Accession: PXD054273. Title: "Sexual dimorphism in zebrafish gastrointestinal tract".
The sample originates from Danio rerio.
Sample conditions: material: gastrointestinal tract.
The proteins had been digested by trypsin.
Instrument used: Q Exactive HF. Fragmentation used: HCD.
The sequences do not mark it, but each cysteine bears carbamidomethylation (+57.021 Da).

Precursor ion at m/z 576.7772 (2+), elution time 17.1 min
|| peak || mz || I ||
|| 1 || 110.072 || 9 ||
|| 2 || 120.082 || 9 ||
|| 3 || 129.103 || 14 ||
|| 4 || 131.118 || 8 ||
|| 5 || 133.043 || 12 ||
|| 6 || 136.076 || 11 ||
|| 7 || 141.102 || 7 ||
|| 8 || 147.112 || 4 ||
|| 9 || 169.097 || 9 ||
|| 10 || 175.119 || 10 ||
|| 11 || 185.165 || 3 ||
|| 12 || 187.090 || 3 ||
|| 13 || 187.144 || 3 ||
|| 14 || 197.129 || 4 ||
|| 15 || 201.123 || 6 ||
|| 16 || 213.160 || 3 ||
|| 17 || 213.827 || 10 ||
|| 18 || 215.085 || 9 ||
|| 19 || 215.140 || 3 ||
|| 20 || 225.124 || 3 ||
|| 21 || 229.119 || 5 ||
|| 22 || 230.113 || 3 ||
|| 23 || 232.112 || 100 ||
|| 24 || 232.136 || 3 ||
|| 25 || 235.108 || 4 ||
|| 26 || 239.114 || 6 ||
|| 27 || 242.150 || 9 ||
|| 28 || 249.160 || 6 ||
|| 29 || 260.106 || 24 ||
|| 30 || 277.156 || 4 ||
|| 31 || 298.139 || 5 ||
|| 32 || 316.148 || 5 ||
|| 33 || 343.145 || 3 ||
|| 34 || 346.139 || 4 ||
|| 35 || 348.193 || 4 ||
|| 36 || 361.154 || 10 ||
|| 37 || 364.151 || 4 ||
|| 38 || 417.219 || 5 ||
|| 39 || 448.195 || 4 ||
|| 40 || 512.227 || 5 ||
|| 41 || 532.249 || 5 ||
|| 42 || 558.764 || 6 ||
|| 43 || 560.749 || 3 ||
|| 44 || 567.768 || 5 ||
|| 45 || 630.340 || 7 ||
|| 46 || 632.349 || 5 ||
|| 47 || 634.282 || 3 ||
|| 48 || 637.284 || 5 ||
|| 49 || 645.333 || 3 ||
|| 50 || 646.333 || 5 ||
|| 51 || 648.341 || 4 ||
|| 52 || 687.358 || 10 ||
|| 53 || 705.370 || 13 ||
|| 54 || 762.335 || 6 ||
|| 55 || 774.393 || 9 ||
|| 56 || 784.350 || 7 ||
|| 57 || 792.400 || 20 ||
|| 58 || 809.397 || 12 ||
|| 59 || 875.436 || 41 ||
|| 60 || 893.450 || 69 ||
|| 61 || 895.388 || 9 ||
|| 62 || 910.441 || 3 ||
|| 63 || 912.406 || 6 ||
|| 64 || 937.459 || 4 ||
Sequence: CVTSGW[+15.9949]GLTR - leaning
Precursor neutral mass: 1151.540 Da
Assignments: 133.04 -> a1, 175.12 -> y1, 187.14 -> int(LT-CO), 197.13 -> int(LT-H2O), 201.12 -> int(VT), 215.14 -> int(LT), 232.11 -> a2, 260.11 -> b2, 343.15 -> b3-H2O, 361.15 -> b3, 567.77 -> p-H2O²⁺, 630.34 -> y5-H2O, 648.34 -> y5, 687.36 -> y6-H2O, 705.37 -> y6, 774.39 -> y7-H2O, 792.40 -> y7, 875.44 -> y8-H2O, 893.45 -> y8